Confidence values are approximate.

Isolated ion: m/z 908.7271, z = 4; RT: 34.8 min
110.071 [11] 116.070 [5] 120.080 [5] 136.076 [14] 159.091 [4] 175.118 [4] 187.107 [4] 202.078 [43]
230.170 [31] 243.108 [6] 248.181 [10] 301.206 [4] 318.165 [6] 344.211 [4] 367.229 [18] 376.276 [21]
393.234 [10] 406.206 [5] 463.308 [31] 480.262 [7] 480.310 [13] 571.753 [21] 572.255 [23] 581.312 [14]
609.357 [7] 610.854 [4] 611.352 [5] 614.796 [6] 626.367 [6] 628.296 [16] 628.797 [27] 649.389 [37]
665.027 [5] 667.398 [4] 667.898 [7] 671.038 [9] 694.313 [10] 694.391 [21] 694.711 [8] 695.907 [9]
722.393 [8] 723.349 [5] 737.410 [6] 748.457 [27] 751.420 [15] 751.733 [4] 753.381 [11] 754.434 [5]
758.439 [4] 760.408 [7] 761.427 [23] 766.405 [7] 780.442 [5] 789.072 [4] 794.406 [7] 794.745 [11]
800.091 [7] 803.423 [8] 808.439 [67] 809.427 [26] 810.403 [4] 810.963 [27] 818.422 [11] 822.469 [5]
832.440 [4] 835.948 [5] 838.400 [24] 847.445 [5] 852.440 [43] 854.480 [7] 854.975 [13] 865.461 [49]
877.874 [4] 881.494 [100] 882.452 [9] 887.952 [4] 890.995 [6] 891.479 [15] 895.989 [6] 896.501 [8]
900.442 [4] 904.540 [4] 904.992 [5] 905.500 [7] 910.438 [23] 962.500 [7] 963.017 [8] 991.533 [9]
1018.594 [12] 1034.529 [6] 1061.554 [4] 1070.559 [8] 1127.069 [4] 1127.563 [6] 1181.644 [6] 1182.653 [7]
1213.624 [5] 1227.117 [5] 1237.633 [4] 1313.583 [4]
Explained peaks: 376.276 [y1 +K[TMT6plex]] | 463.308 [y2 +S] | 649.389 [y3 +W] | 748.457 [y4 +V] | 904.540 [y6 +GV] | 1018.594 [y8 +GG] | 1181.644 [y9 +Y] | 301.206 [b1 +[TMT6plex]-A] | 610.854 [b7++] | 667.398 [b8++ +I] | 695.907 [b9++ +G] | 761.427 [b10++ +M] | 810.963 [b11++ +V] | 854.480 [b12++ +S] | 904.992 [b13++ +T] | 818.422 [y14-NH3++] | 895.989 [b13-H2O++] | 896.501 [b13-NH3++] | 136.076 [immonium Y] | 159.091 [immonium W] | 230.170 [whole tag] | 611.352 [b7++ iso1] | 854.975 [b12++ iso1] | 905.500 [b13++ iso1] | 1182.653 [y9 iso1]
Putative peptide: [TMT6plex]-AYSK[TMT6plex]PTNIGMVSTNGSANQAYGGGVVWSK[TMT6plex] [good]
PTMs: a TMT 6/10/11-plex tag on the N-terminus, a TMT 6/10/11-plex tag on K4 and a TMT 6/10/11-plex tag on K29
Bond coverage: 15 of 28
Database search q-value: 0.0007
Protein match: Translocation/assembly module TamB (EU348_15215, A0A411DQ54)
Measured neutral mass: 3630.879 Da

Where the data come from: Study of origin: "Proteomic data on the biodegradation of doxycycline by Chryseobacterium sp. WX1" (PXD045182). Organism: Chryseobacterium sp. P567. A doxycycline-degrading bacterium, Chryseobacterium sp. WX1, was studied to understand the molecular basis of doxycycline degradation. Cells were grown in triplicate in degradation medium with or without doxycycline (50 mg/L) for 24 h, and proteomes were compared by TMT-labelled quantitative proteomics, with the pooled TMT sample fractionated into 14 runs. The sample: strain: WX1; material: cells; time: 24 h; medium: doxycycline degradation medium. The protease used was trypsin. Fragment spectra were generated by HCD and measured on Orbitrap Exploris 480.